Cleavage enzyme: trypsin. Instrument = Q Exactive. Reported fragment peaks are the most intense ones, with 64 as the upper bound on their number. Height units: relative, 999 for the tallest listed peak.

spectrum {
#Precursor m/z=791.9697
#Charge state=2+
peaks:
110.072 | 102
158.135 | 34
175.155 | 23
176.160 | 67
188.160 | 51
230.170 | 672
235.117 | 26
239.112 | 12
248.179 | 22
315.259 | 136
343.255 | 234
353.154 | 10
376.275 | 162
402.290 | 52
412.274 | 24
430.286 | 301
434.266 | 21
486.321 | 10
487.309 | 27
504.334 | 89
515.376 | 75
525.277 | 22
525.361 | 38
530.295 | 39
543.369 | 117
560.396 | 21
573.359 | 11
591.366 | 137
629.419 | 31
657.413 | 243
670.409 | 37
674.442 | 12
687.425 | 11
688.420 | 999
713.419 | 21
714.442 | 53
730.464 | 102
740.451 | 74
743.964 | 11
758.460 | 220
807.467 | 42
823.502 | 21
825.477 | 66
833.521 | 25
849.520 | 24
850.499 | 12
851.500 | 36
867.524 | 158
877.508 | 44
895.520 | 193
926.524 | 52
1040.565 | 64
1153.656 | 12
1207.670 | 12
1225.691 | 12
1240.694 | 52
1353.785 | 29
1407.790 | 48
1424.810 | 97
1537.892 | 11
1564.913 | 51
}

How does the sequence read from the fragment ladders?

The 2+ precursor ion, m/z 791.9697, has neutral mass 1581.925 Da.

y ions: C-terminus first, starting mass water plus a proton (19.018):
y1 376.275: +357.257 = K(+229.16)
y2 504.334: +128.059 = Q
y3 591.366: +87.032 = S
y4 688.420: +97.054 = P
y5 825.477: +137.057 = H
y6 926.524: +101.047 = T
y7 1040.565: +114.041 = N
y8 1153.656: +113.091 = L/I
y9 1240.694: +87.038 = S
Delta mass, final y ion to intact peptide (MH+): 342.24 = L/I with the terminal +229.16

b ions, from the N-terminus, starting at a proton (1.007):
b1 343.255: +342.248 = L/I with the terminal +229.16
b2 430.286: +87.031 = S
b3 543.369: +113.083 = L/I
b4 657.413: +114.044 = N
b5 758.460: +101.047 = T
b6 895.520: +137.060 = H
b(n) 1207.670: +312.150 = residues left unassigned
MH+ - H2O - last b ion: 357.25 = K(+229.16)

Sequence matched: (+229.16)-LSINTHPSQK(+229.16) (theoretical mass 1581.924 Da). These steps cannot tell L from I.

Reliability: 99%
Marked peaks: {"immonium H": 110.07, "intact tag": 230.17, "internal HP": 235.12, "internal TH": 239.11, "a(1)": 315.26, "b(1)": 343.26, "internal NTH": 353.15, "y(1)": 376.28, "a(2)": 402.29, "b(2)-H2O": 412.27, "b(2)": 430.29, "y(2)-H2O": 486.32, "y(2)-NH3": 487.31, "y(2)": 504.33, "a(3)": 515.38, "b(3)-H2O": 525.36, "b(3)": 543.37, "y(3)-H2O": 573.36, "y(3)": 591.37, "a(4)": 629.42, "b(4)": 657.41, "y(4)-H2O": 670.41, "y(4)": 688.42, "a(5)": 730.46, "b(5)-H2O": 740.45, "b(5)": 758.46, "y(5)-H2O": 807.47, "y(5)": 825.48, "a(6)": 867.52, "b(6)-H2O": 877.51, "b(6)": 895.52, "y(6)": 926.52, "y(7)": 1040.57, "y(8)": 1153.66, "b(9)": 1207.67, "y(9)": 1240.69}